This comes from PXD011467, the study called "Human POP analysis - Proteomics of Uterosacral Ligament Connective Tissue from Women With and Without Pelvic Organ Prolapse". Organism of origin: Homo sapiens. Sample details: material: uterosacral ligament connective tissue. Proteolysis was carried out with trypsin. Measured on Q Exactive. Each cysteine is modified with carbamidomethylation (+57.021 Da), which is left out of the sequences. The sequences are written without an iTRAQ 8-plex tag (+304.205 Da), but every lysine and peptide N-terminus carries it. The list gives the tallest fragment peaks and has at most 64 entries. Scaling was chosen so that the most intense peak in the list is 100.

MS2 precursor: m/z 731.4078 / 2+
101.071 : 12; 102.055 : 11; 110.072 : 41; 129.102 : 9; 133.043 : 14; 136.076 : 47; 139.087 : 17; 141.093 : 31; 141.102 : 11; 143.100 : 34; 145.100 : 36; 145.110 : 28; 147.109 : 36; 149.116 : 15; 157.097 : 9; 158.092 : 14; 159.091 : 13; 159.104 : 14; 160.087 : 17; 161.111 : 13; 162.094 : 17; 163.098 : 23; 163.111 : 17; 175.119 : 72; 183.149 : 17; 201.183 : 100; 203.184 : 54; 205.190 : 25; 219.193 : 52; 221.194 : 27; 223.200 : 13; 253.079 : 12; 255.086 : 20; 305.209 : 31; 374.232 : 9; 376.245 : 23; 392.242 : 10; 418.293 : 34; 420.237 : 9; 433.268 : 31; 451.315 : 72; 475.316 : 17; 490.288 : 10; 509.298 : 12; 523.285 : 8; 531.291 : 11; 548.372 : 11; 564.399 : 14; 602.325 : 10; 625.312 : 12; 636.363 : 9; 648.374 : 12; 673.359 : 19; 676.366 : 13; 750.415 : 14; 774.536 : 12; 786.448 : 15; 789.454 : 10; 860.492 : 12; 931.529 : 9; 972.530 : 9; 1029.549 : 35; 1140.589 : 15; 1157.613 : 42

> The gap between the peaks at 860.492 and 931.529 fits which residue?
Between the peaks lies a gap of 71.037, matching alanine (A), for which the residue mass is 71.037.

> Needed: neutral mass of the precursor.
1460.801 Da, from (m/z − 1.00728) × 2.

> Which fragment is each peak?
y1+ (175.119) | y4+ (531.291) | y5+ (602.325) | y6+ (673.359) | y7+ (786.448) | y8+ (972.530) | y9+ (1029.549) | b1+ (433.268) | b2+ (490.288) | b3+ (676.366) | b4+ (789.454) | b5+ (860.492) | b6+ (931.529) | y1-NH3+ (158.092) | a3+ (648.374) | imm Q (101.071) | imm W (159.091)

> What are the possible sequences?
QGWLAALQDR
Conf.: confident, 99%

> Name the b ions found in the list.
b1, b2, b3, b4, b5 and b6.

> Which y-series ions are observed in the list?
y1, y4, y5, y6, y7, y8 and y9.

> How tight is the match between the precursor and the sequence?
Referenced to the computed m/z of 731.4094, the error is -2.2 ppm.

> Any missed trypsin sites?
None.